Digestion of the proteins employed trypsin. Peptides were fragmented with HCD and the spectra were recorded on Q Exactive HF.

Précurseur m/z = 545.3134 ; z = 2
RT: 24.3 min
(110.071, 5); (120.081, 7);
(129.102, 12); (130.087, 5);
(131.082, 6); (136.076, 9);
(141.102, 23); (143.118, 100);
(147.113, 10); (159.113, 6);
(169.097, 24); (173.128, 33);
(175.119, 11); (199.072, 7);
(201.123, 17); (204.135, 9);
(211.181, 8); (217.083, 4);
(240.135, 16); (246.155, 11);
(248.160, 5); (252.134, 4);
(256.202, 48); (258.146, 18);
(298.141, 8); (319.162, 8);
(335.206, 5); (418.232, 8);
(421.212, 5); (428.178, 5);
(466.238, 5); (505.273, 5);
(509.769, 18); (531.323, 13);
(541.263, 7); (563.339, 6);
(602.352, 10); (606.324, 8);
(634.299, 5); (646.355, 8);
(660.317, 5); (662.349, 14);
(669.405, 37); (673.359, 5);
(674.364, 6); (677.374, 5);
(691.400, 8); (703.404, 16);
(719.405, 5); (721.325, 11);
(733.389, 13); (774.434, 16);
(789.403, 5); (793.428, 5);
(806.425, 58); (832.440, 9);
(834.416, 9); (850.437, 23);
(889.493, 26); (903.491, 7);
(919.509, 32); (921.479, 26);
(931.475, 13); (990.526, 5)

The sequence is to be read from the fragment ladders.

The 2+ precursor at m/z 545.3134 corresponds to a neutral mass of 1088.612 Da.

y series from the C-terminal end, starting value H2O + H+ (19.018):
y1 147.113: +128.095 = K
y2 248.160: +101.047 = T
y? 563.339: +315.179 = a gap, not read here
y? 691.400: +128.061 = Q
y? 806.425: +115.025 = D
y? 919.509: +113.084 = L/I
End of the y ladder to MH+: 170.11 = L/I with the terminal +57.02

That gives (cam)-LLDQ<gap 315.179>TK; these steps do not settle the rest. Leu and Ile weigh the same, so both are written L.

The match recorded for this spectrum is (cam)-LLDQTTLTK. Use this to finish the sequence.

The gap of 315.179 is TTL, calculated 315.179.
The whole peptide comes to 1088.608 Da, against 1088.612 measured.

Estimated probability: 85%
Assigned peaks: 147.11 y1 | 248.16 y2 | 563.34 y5 | 691.40 y6 | 806.43 y7 | 919.51 y8 | 129.10 y1-18 | 130.09 y1-17 | 789.40 y7-17 | 143.12 a1 | 256.20 a2